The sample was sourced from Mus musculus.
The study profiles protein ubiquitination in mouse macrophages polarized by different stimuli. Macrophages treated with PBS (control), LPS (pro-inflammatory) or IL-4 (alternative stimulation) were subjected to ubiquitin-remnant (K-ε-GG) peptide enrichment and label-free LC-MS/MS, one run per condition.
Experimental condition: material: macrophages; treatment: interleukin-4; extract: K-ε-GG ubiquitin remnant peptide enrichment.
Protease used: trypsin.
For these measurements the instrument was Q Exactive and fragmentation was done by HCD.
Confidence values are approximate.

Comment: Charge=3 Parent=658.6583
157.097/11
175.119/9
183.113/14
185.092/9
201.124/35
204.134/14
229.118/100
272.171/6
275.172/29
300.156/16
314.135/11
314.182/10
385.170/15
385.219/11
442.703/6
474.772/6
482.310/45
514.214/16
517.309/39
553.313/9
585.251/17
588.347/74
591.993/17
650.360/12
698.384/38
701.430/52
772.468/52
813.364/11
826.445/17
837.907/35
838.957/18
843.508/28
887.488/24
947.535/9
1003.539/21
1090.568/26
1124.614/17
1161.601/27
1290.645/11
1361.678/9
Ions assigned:
ion	m/z
int. PS-CO	157.097
int. PS	185.092
a(2)	201.124
y(2)	204.134
b(2)	229.118
y(3)	275.172
b(3)	300.156
int. PSE	314.135
int. AK[GG]	314.182
int. APSE	385.170
int. AK[GG]A	385.219
int. PSEAE	514.214
y(4)	517.309
int. PSEAEA	585.251
y(5)	588.347
y(6)	701.430
y(7)	772.468
b(8)	813.364
y(16)^2	837.907
y(8)	843.508
y(9)	1003.539
y(10)	1090.568
y(11)	1161.601
y(12)	1290.645
y(13)	1361.678
Sequences that fit:
* LDAPSEAEASC[Carbamidomethyl]AALAK[GG]AGK	0.99
Molecular formula: C81H136N24O31S; Taxon: Mus musculus; Specificity: one end was not made by the enzyme; Stretches of unproven order: L1-D2, P4-E6, G18-K19